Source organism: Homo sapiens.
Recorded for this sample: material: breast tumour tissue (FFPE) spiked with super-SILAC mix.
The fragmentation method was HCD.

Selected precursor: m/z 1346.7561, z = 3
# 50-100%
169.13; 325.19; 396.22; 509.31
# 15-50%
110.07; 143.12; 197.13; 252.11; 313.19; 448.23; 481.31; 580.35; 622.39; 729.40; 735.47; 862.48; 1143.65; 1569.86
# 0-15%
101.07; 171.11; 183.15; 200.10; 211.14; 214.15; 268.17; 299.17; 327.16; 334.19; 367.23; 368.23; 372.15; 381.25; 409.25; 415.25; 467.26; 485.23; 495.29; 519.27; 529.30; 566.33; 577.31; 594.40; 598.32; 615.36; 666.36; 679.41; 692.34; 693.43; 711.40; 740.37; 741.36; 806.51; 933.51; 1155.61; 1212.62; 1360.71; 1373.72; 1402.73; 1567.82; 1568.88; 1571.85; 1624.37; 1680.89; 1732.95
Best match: AVPVQALLLNQELLLNPTHQIYPVTQ[Deamidated]PLAPVHNPISV (good)
Modifications: deamidation on Q26 | Monoisotopic mass: 4037.2354 Da | Mass error: +2.7 ppm | Intensity explained: 61% | Bonds covered: 14 of 36 | Source protein: Beta-casein (CSN2, P05814) | Location: 190-226
Peak identities:
ion	m/z
internal PVQ	325.19
internal PVQA	396.22
internal PVQAL	509.31
internal PVQALL	622.39
y8	862.48
y11	1143.65
internal PVHN	448.23
y15	1569.86
internal QAL	313.19
a2	143.12
immonium H	110.07
y6	666.36
b3	268.17
y16	1732.95
b6	566.33
y9^2+	467.26
b7	679.41
y4	415.25
y9	933.51
y5	529.30
internal PTHQI	577.31
internal LAPV	381.25
internal PLAPVH	615.36
internal PTHQIY	740.37
immonium Q	101.07
b5	495.29
internal NQE	372.15
internal PVH	334.19
b2	171.11
b4	367.23
internal VQA	299.17